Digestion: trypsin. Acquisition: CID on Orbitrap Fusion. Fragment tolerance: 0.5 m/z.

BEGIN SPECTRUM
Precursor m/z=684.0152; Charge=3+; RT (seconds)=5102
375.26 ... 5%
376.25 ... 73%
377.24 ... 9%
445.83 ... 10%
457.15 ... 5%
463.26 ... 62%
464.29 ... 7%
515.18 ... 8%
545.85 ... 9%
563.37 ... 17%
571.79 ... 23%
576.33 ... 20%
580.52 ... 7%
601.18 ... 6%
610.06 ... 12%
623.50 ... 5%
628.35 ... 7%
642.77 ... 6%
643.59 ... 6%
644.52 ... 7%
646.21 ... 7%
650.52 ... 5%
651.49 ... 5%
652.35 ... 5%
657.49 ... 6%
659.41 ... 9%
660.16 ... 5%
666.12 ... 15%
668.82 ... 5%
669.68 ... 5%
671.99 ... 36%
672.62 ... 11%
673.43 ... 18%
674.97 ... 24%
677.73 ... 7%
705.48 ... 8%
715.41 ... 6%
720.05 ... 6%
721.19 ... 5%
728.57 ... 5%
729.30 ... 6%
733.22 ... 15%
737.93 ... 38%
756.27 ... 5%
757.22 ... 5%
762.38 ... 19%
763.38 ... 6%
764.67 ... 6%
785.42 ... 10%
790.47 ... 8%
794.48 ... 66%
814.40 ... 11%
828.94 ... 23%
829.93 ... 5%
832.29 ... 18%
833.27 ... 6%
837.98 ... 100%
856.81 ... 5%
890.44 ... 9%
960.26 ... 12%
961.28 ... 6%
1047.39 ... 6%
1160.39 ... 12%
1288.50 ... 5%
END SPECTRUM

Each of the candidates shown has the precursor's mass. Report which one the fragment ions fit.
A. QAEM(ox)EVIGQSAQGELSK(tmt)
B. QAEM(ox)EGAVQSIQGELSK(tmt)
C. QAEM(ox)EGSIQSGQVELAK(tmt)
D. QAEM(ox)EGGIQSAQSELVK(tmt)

Select B (QAEM(ox)EGAVQSIQGELSK(tmt)). Ion types: b and y; matched: 11 for A, 16 for B, 3 for C and 8 for D.

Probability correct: 99%
Identified fragments:
- y1, 376.25
- y2, 463.26
- y3, 576.33
- y4, 705.48
- y5, 762.38
- y6, 890.44
- y6++, 445.83
- y8++, 545.85
- y9++, 610.06
- y10++, 659.41
- b7, 733.22
- b8, 832.29
- b9, 960.26
- b10, 1047.39
- b11, 1160.39
- b12, 1288.50
- b13++, 673.43
- b14++, 737.93
- b15++, 794.48
- b16++, 837.98
- b10-H2O++, 515.18
- b11-H2O++, 571.79
- b15-H2O++, 785.42
- b16-H2O++, 828.94
- y1 isotope, 377.24
- y2 isotope, 464.29
- y5 isotope, 763.38
- b8 isotope, 833.27
- b9 isotope, 961.28